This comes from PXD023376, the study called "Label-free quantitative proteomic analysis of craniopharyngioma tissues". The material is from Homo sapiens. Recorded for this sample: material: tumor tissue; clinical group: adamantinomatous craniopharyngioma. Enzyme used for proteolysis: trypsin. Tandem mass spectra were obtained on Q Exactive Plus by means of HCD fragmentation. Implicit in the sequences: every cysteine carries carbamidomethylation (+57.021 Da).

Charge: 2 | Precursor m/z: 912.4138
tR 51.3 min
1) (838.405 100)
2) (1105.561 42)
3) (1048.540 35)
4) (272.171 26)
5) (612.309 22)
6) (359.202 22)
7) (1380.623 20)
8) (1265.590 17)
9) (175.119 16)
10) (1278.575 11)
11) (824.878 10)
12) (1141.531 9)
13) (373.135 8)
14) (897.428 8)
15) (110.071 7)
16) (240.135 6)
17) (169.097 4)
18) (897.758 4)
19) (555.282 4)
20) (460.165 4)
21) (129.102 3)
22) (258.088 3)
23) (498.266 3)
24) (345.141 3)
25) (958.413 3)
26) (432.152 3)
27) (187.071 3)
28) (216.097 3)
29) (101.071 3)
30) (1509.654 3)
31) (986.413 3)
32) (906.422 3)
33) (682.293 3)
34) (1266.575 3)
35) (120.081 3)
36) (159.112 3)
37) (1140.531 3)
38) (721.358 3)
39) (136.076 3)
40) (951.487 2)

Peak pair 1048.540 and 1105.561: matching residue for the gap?
The interval measures 57.021 and matches glycine (G), residue mass 57.021.

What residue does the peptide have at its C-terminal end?
Arginine (R)

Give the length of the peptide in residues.
18 residues long.

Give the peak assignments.
175.119 y1 +R
272.171 y2 +P
498.266 y4 +PE
555.282 y5 +G
612.309 y6 +G
838.405 y8 +PE
951.487 y9 +L
1048.540 y10 +P
1105.561 y11 +G
1265.590 y12 +C
1380.623 y13 +D
1509.654 y14 +E
682.293 y13-NH3++
169.097 b2-H2O
240.135 b3-H2O
159.112 a2
187.071 int(GE)
216.097 int(SAG)
345.141 int(SAGE)
373.135 int(AGED)

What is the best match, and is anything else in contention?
{"VSAGEDCGPLPEGGPEPR": 0.99}

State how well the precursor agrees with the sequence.
The theoretical value, m/z 912.4151, yields a relative error of -1.4 ppm.

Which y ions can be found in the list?
y1, y2, y4, y5, y6, y8, y9, y10, y11, y12, y13 and y14.

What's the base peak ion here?
The annotation at m/z 838.405 is y8, which stands for the last 8 residues (PEGGPEPR), charge 1+.